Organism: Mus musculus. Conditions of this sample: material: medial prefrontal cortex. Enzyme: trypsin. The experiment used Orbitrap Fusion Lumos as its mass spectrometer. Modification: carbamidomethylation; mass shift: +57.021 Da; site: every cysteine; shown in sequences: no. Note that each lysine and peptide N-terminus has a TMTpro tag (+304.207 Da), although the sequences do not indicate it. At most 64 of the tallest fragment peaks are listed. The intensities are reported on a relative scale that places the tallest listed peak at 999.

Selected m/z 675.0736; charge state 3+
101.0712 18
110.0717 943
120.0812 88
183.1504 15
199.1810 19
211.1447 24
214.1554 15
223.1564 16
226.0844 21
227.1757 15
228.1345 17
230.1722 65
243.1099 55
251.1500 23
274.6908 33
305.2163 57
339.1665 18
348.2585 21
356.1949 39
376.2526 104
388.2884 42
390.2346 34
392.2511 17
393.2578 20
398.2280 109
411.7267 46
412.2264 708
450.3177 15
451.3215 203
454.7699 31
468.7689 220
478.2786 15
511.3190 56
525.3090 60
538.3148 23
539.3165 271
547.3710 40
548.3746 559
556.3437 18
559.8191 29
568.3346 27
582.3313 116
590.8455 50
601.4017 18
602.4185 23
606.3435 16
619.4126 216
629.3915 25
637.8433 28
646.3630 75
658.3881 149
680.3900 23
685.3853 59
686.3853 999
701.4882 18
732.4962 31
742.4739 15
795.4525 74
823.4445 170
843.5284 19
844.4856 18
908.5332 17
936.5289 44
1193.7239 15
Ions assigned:
451.3215	y1
548.3746	y2
274.6908	y2²⁺
619.4126	y3
732.4962	y4
376.2526	b1
539.3165	b2
686.3853	b3
823.4445	b4
412.2264	b4²⁺
936.5289	b5
468.7689	b5²⁺
525.3090	b6²⁺
582.3313	b7²⁺
646.3630	b8²⁺
601.4017	y3-H2O
843.5284	y5-NH3
637.8433	b8-NH3²⁺
348.2585	a1
511.3190	a2
658.3881	a3
795.4525	a4
908.5332	a5
199.1810	internal-LL-CO
223.1564	internal-HL-CO
227.1757	internal-LL
228.1345	internal-LN
243.1099	internal-NQ
251.1500	internal-HL
356.1949	internal-LNQ
478.2786	internal-HLLN
101.0712	Q immonium
110.0717	H immonium
120.0812	F immonium
305.2163	tag ion
Leading candidate: AYFHLLNQIAPK (near certain, 99%)
Modified residues: only the fixed ones
Formula: C84[13C]14H153N19[15N]4O22
Theoretical neutral mass: 2022.1912 Da
Cleavages seen: 11 of 11
Observed mass: 2022.199 Da
Order not shown by the fragments: none